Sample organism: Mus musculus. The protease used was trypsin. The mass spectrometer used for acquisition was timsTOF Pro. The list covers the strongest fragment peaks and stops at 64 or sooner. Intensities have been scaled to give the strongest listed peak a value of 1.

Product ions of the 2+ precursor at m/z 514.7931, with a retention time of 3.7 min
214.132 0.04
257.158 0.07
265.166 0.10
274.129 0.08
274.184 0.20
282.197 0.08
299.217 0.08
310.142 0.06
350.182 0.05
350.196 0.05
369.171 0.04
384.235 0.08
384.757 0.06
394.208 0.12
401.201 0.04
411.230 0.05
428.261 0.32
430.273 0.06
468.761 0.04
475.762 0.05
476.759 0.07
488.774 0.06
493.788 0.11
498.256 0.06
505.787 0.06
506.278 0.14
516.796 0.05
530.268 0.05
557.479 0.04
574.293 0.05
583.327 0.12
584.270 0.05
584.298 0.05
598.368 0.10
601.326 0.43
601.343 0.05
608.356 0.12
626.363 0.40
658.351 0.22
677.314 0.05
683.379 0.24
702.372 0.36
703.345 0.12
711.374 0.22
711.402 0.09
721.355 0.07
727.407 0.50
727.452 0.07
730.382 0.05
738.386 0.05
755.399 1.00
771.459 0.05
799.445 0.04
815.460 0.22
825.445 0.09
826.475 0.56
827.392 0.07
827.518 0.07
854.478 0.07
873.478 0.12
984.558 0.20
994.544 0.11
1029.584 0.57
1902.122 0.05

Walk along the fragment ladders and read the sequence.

The precursor at m/z 514.7931, charge 2+, has a neutral mass of 1027.572 Da.

y series, read from the C-terminus, beginning at water plus a proton (19.018):
y2 274.184: +255.166 = tentatively R + V, order unknown
y 601.326: +327.142 = residues not identified by this step
y 702.372: +101.046 = T
y 815.460: +113.088 = L/I
MH+ minus the last y ion: 213.12 = R with the terminal +57.02

b ions: N-terminus first, starting mass one proton (1.007):
b1 214.132: +213.125 = R with the terminal +57.02
b3 428.261: +214.129 = tentatively L/I + T, order unknown
b5 626.363: +198.102 = tentatively P + T, order unknown
b6 755.399: +129.036 = E
b7 854.478: +99.079 = V
What remains between the final b ion and the whole peptide (MH+, less water)? 156.09 = R

Combined: [Carbamidomethyl]-RLT[198.102]EVR. These steps give only the mass of each gap. I and L are not distinguished.

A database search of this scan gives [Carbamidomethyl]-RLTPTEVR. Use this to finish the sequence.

- PT: calculated 198.100, observed 198.102
Whole peptide: calculated 1027.577 Da, measured 1027.572.

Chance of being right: 0.90
Matched peaks:
- b1, 214.132
- y2-NH3, 257.158
- y2, 274.184
- a2, 299.217
- b3-NH3, 411.230
- b3, 428.261
- parent-H2O^2, 505.787
- parent-NH3^2, 506.278
- y5-H2O, 583.327
- y5-NH3, 584.298
- a5, 598.368
- y5, 601.326
- b5-H2O, 608.356
- b5, 626.363
- y6, 702.372
- a6, 727.407
- b6-NH3, 738.386
- b6, 755.399
- y7, 815.460
- a7, 826.475
- b7, 854.478